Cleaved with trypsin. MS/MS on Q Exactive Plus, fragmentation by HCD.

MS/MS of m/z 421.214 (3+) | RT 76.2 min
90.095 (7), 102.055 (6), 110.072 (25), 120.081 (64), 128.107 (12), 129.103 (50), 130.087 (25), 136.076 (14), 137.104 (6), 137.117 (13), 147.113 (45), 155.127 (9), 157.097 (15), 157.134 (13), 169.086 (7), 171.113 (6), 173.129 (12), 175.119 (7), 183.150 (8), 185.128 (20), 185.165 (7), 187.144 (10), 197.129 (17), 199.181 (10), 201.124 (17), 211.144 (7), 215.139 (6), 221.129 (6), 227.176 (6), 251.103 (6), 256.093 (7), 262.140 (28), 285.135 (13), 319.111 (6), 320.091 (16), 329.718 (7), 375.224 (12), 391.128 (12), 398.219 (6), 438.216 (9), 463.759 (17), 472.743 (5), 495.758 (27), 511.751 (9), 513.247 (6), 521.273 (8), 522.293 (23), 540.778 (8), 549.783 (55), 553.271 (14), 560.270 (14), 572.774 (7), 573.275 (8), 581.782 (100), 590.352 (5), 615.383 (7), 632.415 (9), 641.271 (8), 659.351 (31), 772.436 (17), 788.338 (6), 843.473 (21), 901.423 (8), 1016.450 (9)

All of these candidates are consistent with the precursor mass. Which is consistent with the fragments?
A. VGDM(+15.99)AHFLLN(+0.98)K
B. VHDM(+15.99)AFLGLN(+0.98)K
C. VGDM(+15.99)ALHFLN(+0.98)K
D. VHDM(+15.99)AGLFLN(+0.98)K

Option C, VGDM(+15.99)ALHFLN(+0.98)K.

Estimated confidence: very strong, 99%
Peak identities: immonium H 110.07, immonium F 120.08, a2 129.10, y1-NH3 130.09, y1 147.11, b2 157.10, internal AL-CO 157.13, internal AL 185.13, y2 262.14, internal HF 285.14, internal GDM(+15.99) 320.09, y3 375.22, internal GDM(+15.99)A 391.13, internal LHF 398.22, y8-CH4SO(2+) 463.76, y8(2+) 495.76, internal HFLN(+0.98) 513.25, y9-CH4SO(2+) 521.27, y4 522.29, y10-CH4SO(2+) 549.78, y9(2+) 553.27, y10-H2O(2+) 572.77, y10-H2O(2+) 13C 573.28, y10(2+) 581.78, y5 659.35, y6 772.44, y7 843.47